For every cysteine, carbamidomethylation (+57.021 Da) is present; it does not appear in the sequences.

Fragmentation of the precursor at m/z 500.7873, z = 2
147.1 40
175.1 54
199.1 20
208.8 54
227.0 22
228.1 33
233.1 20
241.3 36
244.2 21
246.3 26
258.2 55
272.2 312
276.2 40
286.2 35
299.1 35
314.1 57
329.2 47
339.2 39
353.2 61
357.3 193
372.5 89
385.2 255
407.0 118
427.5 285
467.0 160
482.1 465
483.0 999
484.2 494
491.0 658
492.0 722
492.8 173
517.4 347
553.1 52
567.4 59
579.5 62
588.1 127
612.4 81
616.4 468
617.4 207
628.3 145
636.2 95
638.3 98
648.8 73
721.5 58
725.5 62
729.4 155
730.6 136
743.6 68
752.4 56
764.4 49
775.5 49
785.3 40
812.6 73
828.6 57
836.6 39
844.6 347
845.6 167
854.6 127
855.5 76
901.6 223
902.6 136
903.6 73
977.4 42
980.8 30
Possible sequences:
  VGDLVQLEK, 0.99
Chemical formula: C44H77N11O15; Theoretical neutral mass: 999.5601 Da; Precursor error: -0.0 ppm; Share of listed intensity explained: 43%; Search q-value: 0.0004; Precursor neutral mass: 999.560 Da; Residues whose order the peaks leave open: none
Identified fragments: precursor-H2O++ at 492.0 | y5 at 616.4 | y7 at 844.6 | y4 at 517.4 | b3 at 272.2 | b4 at 385.2 | y8 at 901.6 | y5 isotope at 617.4 | a4 at 357.3 | y7 isotope at 845.6 | y6 at 729.4 | y8 isotope at 902.6 | b8 at 854.6 | b6 at 612.4 | b8 isotope at 855.5 | b7 at 725.5 | y2-H2O at 258.2 | y2 at 276.2 | y1 at 147.1 | b8-H2O at 836.6 | a3 at 244.2

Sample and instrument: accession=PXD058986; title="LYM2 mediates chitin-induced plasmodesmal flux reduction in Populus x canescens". This sample is of Populus tremula x Populus alba origin. The sample: strain: INRA 717-1B4; material: leaf; extract: chitin bead affinity pull-down, SDS-PAGE gel slice in-gel tryptic digest. Proteins were proteolysed with trypsin. The instrument was LTQ Orbitrap Velos. Low-resolution MS/MS; allow 0.5 m/z on fragment masses.